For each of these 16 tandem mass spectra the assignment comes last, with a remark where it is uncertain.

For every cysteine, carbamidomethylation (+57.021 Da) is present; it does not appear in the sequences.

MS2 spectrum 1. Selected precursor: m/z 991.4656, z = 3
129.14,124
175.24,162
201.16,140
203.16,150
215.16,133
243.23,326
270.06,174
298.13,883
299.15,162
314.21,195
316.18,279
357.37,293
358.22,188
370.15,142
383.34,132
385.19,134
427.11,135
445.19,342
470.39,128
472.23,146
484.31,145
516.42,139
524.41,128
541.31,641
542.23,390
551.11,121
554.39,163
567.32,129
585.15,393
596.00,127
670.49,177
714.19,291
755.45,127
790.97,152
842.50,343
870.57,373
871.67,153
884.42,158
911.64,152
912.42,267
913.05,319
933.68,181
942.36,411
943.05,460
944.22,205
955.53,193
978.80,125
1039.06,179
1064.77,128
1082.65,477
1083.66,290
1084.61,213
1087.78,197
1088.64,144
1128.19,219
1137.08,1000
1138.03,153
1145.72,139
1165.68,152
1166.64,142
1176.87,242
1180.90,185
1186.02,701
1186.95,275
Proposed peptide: DSLEASPVLEDNSSHKT[Phospho]PDSLEPSPLK
Estimated confidence: 60%
Could also be: DSLEAS[Phospho]PVLEDNSSHKTPDSLEPSPLK [15%]; DSLEASPVLEDNSS[Phospho]HKTPDSLEPSPLK [10%]; DSLEASPVLEDNS[Phospho]SHKTPDSLEPSPLK [10%]
The fragments leave the site open.
Annotated peaks, taking the likeliest candidate: 357.37 = y3 +PLK | 541.31 = y5 +PS | 870.57 = y8 +SLE | 1082.65 = y10 +PD | 1087.78 = y19^2 | 1137.08 = y20^2 +V | 1186.02 = y21^2 +P | 203.16 = b2 +DS | 316.18 = b3 +L | 445.19 = b4 +E | 912.42 = b9 | 943.05 = b26^3 | 129.14 = y1-18 | 243.23 = y2-17 | 1165.68 = y11-98 | 1128.19 = y20-18^2 | 298.13 = b3-18 | 670.49 = y6 or b13-18^2 | 871.67 = y8 isotope | 1083.66 = y10 isotope

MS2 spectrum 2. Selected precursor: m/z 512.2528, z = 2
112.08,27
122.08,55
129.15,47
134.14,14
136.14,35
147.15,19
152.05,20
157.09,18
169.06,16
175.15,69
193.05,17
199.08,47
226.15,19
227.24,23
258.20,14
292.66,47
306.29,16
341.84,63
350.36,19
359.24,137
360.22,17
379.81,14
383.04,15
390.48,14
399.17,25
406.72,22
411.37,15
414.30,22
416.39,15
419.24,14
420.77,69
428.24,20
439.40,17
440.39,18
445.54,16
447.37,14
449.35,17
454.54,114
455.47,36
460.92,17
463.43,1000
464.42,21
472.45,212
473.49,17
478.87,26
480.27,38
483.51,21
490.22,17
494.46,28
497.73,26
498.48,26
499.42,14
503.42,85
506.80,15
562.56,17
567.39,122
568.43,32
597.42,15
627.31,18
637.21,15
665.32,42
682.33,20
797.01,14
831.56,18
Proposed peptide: LLDRS[Phospho]PSR
Estimated confidence: 98%
Annotated peaks: 175.15 = y1 +R | 359.24 = y3 +PS | 682.33 = y5 +RS[Phospho] | 341.84 = y5^2 | 399.17 = y6^2 +D | 227.24 = b2 +LL | 428.24 = y4-98 | 292.66 = y5-98^2 | 406.72 = y7-98^2 | 480.27 = b4-18 | 567.39 = b5-98 | 463.43 = precursor-98^2 | 503.42 = precursor-18^2 | 360.22 = y3 isotope | 568.43 = b5-98 isotope

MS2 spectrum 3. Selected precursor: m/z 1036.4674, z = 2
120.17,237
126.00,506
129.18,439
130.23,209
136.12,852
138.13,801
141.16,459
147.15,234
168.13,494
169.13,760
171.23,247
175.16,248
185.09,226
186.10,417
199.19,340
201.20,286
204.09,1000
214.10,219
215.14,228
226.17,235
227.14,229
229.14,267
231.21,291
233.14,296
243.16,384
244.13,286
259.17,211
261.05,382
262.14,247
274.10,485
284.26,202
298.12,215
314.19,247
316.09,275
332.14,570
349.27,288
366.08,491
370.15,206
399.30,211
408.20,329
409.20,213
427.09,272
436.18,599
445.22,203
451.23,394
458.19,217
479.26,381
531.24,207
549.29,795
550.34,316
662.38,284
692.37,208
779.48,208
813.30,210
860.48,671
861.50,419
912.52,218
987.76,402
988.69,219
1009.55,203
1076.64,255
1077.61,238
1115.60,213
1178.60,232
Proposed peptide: APYFSGSSTFS[Phospho]PTILSSDK
Estimated confidence: 75%
Could also be: APYFSGSST[Phospho]FSPTILSSDK [5%]; APYFSGSS[Phospho]TFSPTILSSDK [5%]
The fragments leave the site open.
Annotated peaks, taking the likeliest candidate: 147.15 = y1 +K | 262.14 = y2 +D | 349.27 = y3 +S | 436.18 = y4 +S | 549.29 = y5 +L | 662.38 = y6 +I | 860.48 = y8 +PT | 169.13 = b2 +AP | 332.14 = b3 +Y | 479.26 = b4 +F | 129.18 = y1-18 | 531.24 = y5-18 | 1076.64 = y10-98 | 314.19 = b3-18 | 692.37 = b7-18 | 779.48 = b8-18 | 141.16 = a2 | 451.23 = a4 | 987.76 = precursor-98^2 | 120.17 = imm. F | 136.12 = imm. Y | 550.34 = y5 isotope | 861.50 = y8 isotope

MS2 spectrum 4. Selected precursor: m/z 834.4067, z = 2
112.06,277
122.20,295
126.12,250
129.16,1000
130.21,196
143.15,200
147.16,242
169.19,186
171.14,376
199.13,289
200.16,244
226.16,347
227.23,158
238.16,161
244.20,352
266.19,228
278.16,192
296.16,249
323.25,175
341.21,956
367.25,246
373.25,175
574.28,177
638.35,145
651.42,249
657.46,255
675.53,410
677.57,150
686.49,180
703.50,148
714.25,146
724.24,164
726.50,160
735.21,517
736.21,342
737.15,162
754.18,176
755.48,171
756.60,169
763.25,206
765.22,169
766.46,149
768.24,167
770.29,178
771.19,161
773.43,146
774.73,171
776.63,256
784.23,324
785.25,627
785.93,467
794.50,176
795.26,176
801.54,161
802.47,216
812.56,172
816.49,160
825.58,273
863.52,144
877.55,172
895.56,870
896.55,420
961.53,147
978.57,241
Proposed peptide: TPPAPKT[Phospho]PPSSGEPPK
Estimated confidence: 99%
Annotated peaks: 147.16 = y1 +K | 244.20 = y2 +P | 341.21 = y3 +P | 895.56 = y9 | 651.42 = y12^2 +PKT[Phospho] | 784.23 = y15^2 +PPA | 199.13 = b2 +TP | 296.16 = b3 +P | 367.25 = b4 +A | 773.43 = b7 +PKT[Phospho] | 129.16 = y1-18 | 226.16 = y2-18 | 323.25 = y3-18 | 978.57 = y10-98 | 278.16 = b3-18 | 574.28 = b6-18 | 675.53 = b7-98 | 755.48 = b7-18 | 171.14 = a2 | 735.21 = y15-98^2 or y14^2 | 785.25 = precursor-98^2 | 825.58 = precursor-18^2 | 896.55 = y9 isotope

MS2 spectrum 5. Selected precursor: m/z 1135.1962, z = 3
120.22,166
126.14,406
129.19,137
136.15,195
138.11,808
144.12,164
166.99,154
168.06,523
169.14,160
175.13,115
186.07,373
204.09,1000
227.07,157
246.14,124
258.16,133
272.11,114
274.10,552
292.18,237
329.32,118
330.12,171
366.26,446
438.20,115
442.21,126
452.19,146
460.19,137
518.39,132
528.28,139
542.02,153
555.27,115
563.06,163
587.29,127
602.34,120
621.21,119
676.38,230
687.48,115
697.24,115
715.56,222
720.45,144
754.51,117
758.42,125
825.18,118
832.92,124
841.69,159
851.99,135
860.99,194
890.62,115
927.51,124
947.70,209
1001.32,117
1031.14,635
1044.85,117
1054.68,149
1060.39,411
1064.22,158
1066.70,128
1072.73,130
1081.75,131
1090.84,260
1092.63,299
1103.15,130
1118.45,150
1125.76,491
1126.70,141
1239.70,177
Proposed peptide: no confident match

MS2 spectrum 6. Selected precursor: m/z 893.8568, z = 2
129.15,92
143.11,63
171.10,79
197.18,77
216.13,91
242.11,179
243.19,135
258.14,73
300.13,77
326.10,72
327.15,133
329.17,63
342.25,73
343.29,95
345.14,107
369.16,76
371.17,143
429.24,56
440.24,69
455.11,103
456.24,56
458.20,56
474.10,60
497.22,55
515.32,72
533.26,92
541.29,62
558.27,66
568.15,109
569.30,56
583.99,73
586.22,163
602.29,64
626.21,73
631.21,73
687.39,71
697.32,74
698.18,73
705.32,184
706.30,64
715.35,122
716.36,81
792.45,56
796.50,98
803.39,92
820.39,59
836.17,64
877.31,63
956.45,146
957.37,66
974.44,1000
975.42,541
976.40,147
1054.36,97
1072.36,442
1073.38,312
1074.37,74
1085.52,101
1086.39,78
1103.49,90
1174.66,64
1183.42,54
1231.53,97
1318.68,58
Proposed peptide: AGLESGAEPGDGDSDTT[Phospho]K
Estimated confidence: 55%
Could also be: AGLESGAEPGDGDSDT[Phospho]TK [35%]; AGLESGAEPGDGDS[Phospho]DTTK [5%]
The fragments leave the site open.
Annotated peaks, taking the likeliest candidate: 429.24 = y3 +TT[Phospho]K | 631.21 = y5 +SD | 803.39 = y7 +GD | 1072.36 = y10 +PGD | 129.15 = b2 +AG | 242.11 = b3 +L | 371.17 = b4 +E | 458.20 = b5 +S | 515.32 = b6 +G | 586.22 = b7 +A | 715.35 = b8 +E | 533.26 = y5-98 | 705.32 = y7-98 | 820.39 = y8-98 | 877.31 = y9-98 | 974.44 = y10-98 | 1054.36 = y10-18 | 1103.49 = y11-98 | 1183.42 = y11-18 | 1174.66 = y12-98 | 1231.53 = y13-98 | 1318.68 = y14-98 | 440.24 = b5-18 | 497.22 = b6-18 | 568.15 = b7-18 | 697.32 = b8-18 | 343.29 = a4 | 558.27 = a7 | 687.39 = a8 | 956.45 = a11 | 706.30 = y7-98 isotope | 1073.38 = y10 isotope

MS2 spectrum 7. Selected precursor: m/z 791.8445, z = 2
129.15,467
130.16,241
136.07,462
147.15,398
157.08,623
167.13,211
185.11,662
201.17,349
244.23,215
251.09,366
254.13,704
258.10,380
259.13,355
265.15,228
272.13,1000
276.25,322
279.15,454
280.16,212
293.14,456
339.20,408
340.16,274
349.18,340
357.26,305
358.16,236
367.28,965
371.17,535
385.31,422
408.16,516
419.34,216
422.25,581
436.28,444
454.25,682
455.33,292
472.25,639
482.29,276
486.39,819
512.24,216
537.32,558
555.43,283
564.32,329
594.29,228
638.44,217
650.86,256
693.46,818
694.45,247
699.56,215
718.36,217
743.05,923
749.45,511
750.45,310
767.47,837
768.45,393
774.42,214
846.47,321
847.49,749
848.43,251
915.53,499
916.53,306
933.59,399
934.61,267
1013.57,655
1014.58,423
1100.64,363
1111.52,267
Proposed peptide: SPSLSPS[Phospho]PPS[Phospho]PLEK
Estimated confidence: 90%
Could also be: SPSLS[Phospho]PSPPS[Phospho]PLEK [10%]
The fragments leave the site open.
Annotated peaks, taking the likeliest candidate: 147.15 = y1 +K | 276.25 = y2 +E | 486.39 = y4 +PL | 847.49 = y7 +PPS[Phospho] | 1111.52 = y9 +PS[Phospho] | 185.11 = b2 +SP | 272.13 = b3 +S | 385.31 = b4 +L | 472.25 = b5 +S | 129.15 = y1-18 | 555.43 = y5-98 | 749.45 = y7-98 | 1013.57 = y9-98 | 1100.64 = y10-98 | 650.86 = y12-98^2 | 699.56 = y13-98^2 | 167.13 = b2-18 | 254.13 = b3-18 | 367.28 = b4-18 | 454.25 = b5-18 | 638.44 = b7-98 | 718.36 = b7-18 | 157.08 = a2 | 244.23 = a3 | 743.05 = precursor-98^2 | 848.43 = y7 isotope

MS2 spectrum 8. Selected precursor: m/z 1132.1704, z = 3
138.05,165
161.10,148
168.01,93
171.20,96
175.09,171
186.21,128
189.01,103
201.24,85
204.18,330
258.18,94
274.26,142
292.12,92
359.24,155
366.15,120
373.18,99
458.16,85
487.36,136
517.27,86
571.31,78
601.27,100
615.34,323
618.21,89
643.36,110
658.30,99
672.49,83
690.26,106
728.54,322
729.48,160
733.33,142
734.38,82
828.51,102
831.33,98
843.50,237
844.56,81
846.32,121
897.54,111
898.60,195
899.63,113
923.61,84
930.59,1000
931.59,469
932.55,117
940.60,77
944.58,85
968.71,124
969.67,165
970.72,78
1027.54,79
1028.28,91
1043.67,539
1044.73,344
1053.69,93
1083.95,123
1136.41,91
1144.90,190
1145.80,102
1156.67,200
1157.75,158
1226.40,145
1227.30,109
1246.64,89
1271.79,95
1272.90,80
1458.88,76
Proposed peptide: TSSGS[Phospho]DTDIYSFHSATEQEDLLSDIQQAIR
Estimated confidence: 35%
Could also be: TSS[Phospho]GSDTDIYSFHSATEQEDLLSDIQQAIR [25%]; TSSGSDT[Phospho]DIYSFHSATEQEDLLSDIQQAIR [20%]; TS[Phospho]SGSDTDIYSFHSATEQEDLLSDIQQAIR [5%]
The fragments leave the site open.
Annotated peaks, taking the likeliest candidate: 175.09 = y1 +R | 359.24 = y3 +AI | 487.36 = y4 +Q | 615.34 = y5 +Q | 728.54 = y6 +I | 843.50 = y7 +D | 930.59 = y8 +S | 1043.67 = y9 +L | 1156.67 = y10 +L | 1271.79 = y11 +D | 1027.54 = y18^2 | 1144.90 = y20^2 +SF | 1226.40 = y21^2 +Y | 189.01 = b2 +TS | 831.33 = b8 | 258.18 = b3-18 | 517.27 = b6-98 | 618.21 = b7-98 | 733.33 = b8-98 | 846.32 = b9-98 | 1053.69 = b19-18^2 | 161.10 = a2 | 729.48 = y6 isotope | 844.56 = y7 isotope | 931.59 = y8 isotope | 1044.73 = y9 isotope | 1157.75 = y10 isotope | 1272.90 = y11 isotope

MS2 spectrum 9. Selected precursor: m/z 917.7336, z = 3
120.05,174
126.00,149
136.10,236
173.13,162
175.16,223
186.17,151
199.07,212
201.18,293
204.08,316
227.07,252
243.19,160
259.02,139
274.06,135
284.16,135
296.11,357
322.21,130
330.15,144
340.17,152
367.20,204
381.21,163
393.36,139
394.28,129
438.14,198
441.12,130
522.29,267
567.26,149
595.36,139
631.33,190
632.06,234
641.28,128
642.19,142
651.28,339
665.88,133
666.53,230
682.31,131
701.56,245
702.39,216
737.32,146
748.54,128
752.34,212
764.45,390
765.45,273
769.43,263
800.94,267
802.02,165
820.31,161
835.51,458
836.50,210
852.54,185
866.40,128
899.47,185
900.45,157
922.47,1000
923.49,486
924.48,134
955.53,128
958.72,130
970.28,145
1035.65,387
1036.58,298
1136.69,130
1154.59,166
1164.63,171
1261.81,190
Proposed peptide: LS[Phospho]LESEGAGEGAAAS[Phospho]PELSALEEAFR
Estimated confidence: 50%
Could also be: LSLES[Phospho]EGAGEGAAAS[Phospho]PELSALEEAFR [45%]
The fragments leave the site open.
Annotated peaks, taking the likeliest candidate: 175.16 = y1 +R | 322.21 = y2 +F | 393.36 = y3 +A | 522.29 = y4 +E | 651.28 = y5 +E | 764.45 = y6 +L | 835.51 = y7 +A | 922.47 = y8 +S | 1035.65 = y9 +L | 1164.63 = y10 +E | 1261.81 = y11 +P | 631.33 = y11^2 | 665.88 = y12-98^2 | 701.56 = y13-98^2 | 800.94 = y16-98^2 | 296.11 = b3-98 | 641.28 = b6-98 | 769.43 = b8-98 | 955.53 = b10-98 | 1154.59 = b13-98 | 866.40 = b18-98^2 | 120.05 = imm. F | 836.50 = y7 isotope | 923.49 = y8 isotope | 1036.58 = y9 isotope

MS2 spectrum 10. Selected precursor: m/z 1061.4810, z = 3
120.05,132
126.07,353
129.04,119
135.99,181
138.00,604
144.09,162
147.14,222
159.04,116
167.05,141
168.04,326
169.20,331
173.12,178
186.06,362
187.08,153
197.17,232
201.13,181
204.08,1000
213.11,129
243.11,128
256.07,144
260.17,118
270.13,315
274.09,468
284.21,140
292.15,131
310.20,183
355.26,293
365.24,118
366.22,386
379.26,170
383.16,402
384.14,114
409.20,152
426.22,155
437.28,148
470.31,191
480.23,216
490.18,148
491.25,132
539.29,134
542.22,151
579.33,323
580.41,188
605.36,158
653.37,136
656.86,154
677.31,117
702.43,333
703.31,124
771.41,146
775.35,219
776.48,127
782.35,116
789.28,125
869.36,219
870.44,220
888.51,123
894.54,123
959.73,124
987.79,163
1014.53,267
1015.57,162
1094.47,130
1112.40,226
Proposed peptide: SIS[Phospho]LPVPVLVEDTSSSSEYGSVS[Phospho]PDTELK
Estimated confidence: 25%
Could also be: SISLPVPVLVEDTSSSS[Phospho]EYGSVS[Phospho]PDTELK [15%]; SISLPVPVLVEDTSS[Phospho]SSEYGSVS[Phospho]PDTELK [15%]; SISLPVPVLVEDTSSS[Phospho]SEYGSVS[Phospho]PDTELK [10%]; anything else [35%]
The fragments leave the site open.
Annotated peaks, taking the likeliest candidate: 147.14 = y1 +K | 260.17 = y2 +L | 490.18 = y4 +TE | 605.36 = y5 +D | 702.43 = y6 +P | 869.36 = y7 +S[Phospho] | 1112.40 = y10 +GSV | 201.13 = b2 +SI | 677.31 = b6 | 771.41 = y7-98 | 870.44 = y8-98 | 1014.53 = y10-98 | 1094.47 = y10-18 | 270.13 = b3-98 | 383.16 = b4-98 | 480.23 = b5-98 | 579.33 = b6-98 | 888.51 = b9-98 | 173.12 = a2 | 135.99 = imm. Y | 384.14 = b4-98 isotope | 703.31 = y6 isotope

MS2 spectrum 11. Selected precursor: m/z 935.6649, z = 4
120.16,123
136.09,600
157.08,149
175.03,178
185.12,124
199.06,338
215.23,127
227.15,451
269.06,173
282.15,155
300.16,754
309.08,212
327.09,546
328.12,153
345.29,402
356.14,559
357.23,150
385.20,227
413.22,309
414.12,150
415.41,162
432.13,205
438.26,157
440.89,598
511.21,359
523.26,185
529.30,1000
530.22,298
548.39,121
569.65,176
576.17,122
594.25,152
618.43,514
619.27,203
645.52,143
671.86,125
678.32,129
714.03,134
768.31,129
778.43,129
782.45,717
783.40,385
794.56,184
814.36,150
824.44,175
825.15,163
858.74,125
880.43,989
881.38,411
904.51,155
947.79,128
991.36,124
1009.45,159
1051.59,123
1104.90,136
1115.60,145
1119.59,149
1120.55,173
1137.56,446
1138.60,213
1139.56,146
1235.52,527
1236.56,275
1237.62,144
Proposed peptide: unidentified

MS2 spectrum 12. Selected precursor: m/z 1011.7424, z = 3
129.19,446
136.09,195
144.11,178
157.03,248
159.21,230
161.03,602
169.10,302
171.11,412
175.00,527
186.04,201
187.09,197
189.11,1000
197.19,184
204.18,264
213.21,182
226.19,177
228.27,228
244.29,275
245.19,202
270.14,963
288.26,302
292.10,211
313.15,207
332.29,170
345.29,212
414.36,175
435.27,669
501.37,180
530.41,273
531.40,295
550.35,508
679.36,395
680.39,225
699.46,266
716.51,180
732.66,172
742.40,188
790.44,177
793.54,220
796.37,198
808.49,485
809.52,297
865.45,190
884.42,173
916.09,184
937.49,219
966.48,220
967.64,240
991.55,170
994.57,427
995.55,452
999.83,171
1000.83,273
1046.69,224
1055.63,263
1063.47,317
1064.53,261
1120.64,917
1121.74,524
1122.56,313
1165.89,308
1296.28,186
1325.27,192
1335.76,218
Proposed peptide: TSVGSSSSDEYKQEDSQGS[Phospho]GEEEDFIR
Estimated confidence: 90%
Could also be: TSVGSSSSDEYKQEDS[Phospho]QGSGEEEDFIR [10%]
The fragments leave the site open.
Annotated peaks, taking the likeliest candidate: 175.00 = y1 +R | 288.26 = y2 +I | 435.27 = y3 +F | 550.35 = y4 +D | 679.36 = y5 +E | 808.49 = y6 +E | 994.57 = y8 +GE | 967.64 = y16^2 | 189.11 = b2 +TS | 345.29 = b4 +VG | 1063.47 = y9-98 | 1120.64 = y10-98 | 1335.76 = y12-98 | 1296.28 = y23-98^2 | 171.11 = b2-18 | 414.36 = b5-18 | 501.37 = b6-18 | 161.03 = a2 | 270.14 = y2-18 or b3-18 | 937.49 = y7 or b10 | 999.83 = b20-98^2 or y17-98^2 | 136.09 = imm. Y | 680.39 = y5 isotope | 809.52 = y6 isotope | 1064.53 = y9-98 isotope | 1121.74 = y10-98 isotope

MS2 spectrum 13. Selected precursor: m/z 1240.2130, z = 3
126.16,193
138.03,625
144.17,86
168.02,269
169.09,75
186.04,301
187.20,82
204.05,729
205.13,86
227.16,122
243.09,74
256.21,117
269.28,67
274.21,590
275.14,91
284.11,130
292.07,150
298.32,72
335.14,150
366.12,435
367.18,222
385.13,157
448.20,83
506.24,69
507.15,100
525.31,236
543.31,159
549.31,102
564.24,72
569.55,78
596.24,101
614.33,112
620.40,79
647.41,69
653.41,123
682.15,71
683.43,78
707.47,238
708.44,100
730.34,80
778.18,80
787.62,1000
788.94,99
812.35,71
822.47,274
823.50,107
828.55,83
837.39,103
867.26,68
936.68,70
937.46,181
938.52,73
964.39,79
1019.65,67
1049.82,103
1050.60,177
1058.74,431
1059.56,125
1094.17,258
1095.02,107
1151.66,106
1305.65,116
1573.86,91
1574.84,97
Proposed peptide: none found

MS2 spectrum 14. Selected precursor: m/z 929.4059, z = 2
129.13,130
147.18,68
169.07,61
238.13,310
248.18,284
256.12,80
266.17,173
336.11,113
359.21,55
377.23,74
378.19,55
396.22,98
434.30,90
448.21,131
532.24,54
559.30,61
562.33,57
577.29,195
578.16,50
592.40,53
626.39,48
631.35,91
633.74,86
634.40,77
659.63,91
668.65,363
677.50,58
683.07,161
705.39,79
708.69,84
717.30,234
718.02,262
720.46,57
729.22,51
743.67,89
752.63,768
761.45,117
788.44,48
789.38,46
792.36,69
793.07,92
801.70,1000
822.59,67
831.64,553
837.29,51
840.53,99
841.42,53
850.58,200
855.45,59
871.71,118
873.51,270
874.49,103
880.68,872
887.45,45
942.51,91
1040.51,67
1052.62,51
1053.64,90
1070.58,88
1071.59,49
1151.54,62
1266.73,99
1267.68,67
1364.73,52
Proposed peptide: SAPAS[Phospho]PVQS[Phospho]PAKEAETK
Estimated confidence: 98%
Annotated peaks: 147.18 = y1 +K | 248.18 = y2 +T | 377.23 = y3 +E | 448.21 = y4 +A | 577.29 = y5 +E | 705.39 = y6 +K | 873.51 = y8 +PA | 1040.51 = y9 +S[Phospho] | 1364.73 = y12 +PVQ | 683.07 = y12^2 | 850.58 = y15^2 +PAS[Phospho] | 256.12 = b3 +SAP | 129.13 = y1-18 | 359.21 = y3-18 | 559.30 = y5-18 | 855.45 = y8-18 | 942.51 = y9-98 | 1070.58 = y10-98 | 1151.54 = y10-17 | 1266.73 = y12-98 | 717.30 = y13-98^2 | 752.63 = y14-98^2 | 793.07 = y14-18^2 | 238.13 = b3-18 | 396.22 = b5-98 | 592.40 = b7-98 | 720.46 = b8-98 | 887.45 = b9-98 | 801.70 = y15-98^2 or y14^2 | 880.68 = precursor-98^2 | 578.16 = y5 isotope | 874.49 = y8 isotope | 1071.59 = y10-98 isotope

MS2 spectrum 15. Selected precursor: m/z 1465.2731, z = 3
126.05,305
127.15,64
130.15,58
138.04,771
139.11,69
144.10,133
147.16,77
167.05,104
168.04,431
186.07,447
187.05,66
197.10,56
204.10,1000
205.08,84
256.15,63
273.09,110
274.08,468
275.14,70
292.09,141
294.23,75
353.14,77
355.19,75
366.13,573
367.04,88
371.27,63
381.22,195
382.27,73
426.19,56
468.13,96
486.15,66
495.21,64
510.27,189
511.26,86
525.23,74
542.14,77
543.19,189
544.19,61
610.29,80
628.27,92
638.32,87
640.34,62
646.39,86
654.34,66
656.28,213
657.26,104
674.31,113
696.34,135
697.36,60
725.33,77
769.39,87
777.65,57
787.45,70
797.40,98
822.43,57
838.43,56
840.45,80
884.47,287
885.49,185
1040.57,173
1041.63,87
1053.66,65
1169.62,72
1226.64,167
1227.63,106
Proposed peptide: unidentified

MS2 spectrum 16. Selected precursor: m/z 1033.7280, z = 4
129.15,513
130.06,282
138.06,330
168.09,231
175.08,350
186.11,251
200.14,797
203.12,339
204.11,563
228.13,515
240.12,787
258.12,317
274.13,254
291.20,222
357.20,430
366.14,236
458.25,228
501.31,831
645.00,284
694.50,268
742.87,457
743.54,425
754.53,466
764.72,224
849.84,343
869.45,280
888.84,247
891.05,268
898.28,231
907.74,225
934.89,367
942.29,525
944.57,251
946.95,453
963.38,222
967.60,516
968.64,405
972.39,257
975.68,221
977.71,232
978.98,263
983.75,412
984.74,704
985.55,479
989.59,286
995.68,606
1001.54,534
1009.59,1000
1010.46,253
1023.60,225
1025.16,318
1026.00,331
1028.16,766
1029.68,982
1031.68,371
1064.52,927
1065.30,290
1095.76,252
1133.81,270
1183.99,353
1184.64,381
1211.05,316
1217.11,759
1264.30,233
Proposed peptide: NIEKPSGTDPAGRDS[Phospho]PIQSCQDLTPVSHSQSETQLGSK
Estimated confidence: 80%
Could also be: NIEKPS[Phospho]GTDPAGRDSPIQSCQDLTPVSHSQSETQLGSK [5%]; anything else [15%]
The fragments leave the site open.
Annotated peaks, taking the likeliest candidate: 291.20 = y3 +GSK | 1064.52 = y10 | 694.50 = y13^2 +VSH | 742.87 = y14^2 +P | 907.74 = y17^2 +DLT | 1264.30 = y23^2 | 228.13 = b2 +NI | 357.20 = b3 +E | 942.29 = b9 | 1023.60 = b28^3 | 129.15 = y1-18 | 274.13 = y3-17 | 754.53 = b15-98^2 | 200.14 = a2 | 645.00 = y12^2 or b19-98^3 | 1009.59 = precursor-98^4

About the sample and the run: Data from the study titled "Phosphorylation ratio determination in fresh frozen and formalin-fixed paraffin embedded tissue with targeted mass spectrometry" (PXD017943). The sample was taken from Homo sapiens. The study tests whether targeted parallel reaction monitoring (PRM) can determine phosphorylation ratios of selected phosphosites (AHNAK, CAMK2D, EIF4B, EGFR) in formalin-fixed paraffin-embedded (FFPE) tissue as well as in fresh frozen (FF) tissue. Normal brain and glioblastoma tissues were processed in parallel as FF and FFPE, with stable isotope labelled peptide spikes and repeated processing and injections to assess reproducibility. Run on Orbitrap Fusion Lumos. Fragments were measured at unit resolution, so match them within 0.5 m/z.